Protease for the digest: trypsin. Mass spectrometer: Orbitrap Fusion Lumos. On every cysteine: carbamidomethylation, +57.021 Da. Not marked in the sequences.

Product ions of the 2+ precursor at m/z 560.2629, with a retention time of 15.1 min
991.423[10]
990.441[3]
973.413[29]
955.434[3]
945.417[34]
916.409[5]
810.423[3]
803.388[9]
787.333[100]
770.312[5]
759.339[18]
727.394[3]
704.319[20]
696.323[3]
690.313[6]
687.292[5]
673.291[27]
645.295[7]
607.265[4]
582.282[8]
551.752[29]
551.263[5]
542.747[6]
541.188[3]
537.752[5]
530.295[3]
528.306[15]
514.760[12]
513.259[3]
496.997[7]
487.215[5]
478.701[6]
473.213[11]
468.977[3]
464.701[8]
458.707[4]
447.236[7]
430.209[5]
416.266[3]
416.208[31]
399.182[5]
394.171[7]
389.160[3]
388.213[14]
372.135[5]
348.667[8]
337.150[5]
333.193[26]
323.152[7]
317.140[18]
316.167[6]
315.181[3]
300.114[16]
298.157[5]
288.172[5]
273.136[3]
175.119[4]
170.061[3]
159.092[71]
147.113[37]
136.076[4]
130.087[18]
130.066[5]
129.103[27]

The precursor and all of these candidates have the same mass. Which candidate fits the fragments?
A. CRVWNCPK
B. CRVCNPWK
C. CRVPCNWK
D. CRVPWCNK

Answer C: CRVPCNWK. Matched fragment ions of the b and y series: 7 for A, 10 for B, 15 for C and 9 for D.

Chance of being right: 99%
Assigned peaks:
147.113 → y1
333.193 → y2
447.236 → y3
607.265 → y4
704.319 → y5
803.388 → y6
317.140 → b2
416.208 → b3
513.259 → b4
673.291 → b5
337.150 → b5++
787.333 → b6
394.171 → b6++
973.413 → b7
487.215 → b7++
129.103 → y1-H2O
130.087 → y1-NH3
315.181 → y2-H2O
316.167 → y2-NH3
430.209 → y3-NH3
687.292 → y5-NH3
300.114 → b2-NH3
399.182 → b3-NH3
770.312 → b6-NH3
478.701 → b7-NH3++
388.213 → a3
645.295 → a5
759.339 → a6
945.417 → a7
551.263 → precursor-H2O++
551.752 → precursor-NH3++
372.135 → int PCN
159.092 → imm W